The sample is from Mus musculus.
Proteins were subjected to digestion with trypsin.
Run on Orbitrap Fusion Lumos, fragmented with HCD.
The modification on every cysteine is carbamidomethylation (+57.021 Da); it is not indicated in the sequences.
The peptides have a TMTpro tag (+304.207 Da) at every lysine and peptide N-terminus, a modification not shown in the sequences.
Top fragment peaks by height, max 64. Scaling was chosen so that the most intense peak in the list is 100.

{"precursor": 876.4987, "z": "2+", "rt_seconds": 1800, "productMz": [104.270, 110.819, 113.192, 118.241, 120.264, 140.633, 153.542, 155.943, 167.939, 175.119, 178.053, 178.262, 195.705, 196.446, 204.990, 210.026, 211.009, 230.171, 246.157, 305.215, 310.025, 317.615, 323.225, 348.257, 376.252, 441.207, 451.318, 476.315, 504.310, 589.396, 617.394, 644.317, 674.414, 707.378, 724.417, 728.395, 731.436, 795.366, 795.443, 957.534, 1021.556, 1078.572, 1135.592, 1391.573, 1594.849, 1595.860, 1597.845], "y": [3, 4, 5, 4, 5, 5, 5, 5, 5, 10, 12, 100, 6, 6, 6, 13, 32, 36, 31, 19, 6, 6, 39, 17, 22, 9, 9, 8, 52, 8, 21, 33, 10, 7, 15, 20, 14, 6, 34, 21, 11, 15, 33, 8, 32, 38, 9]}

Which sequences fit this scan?
AQIGGPEAGKSE
Est. probability: 99%

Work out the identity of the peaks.
724.417 (y4), 1021.556 (y7), 1078.572 (y8), 1135.592 (y9), 376.252 (b1), 504.310 (b2), 617.394 (b3), 674.414 (b4), 731.436 (b5), 957.534 (b7), 348.257 (a1), 476.315 (a2), 589.396 (a3), 305.215 (cleaved tag)

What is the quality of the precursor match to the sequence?
The theoretical m/z is 876.4928, which gives an error of +6.7 ppm.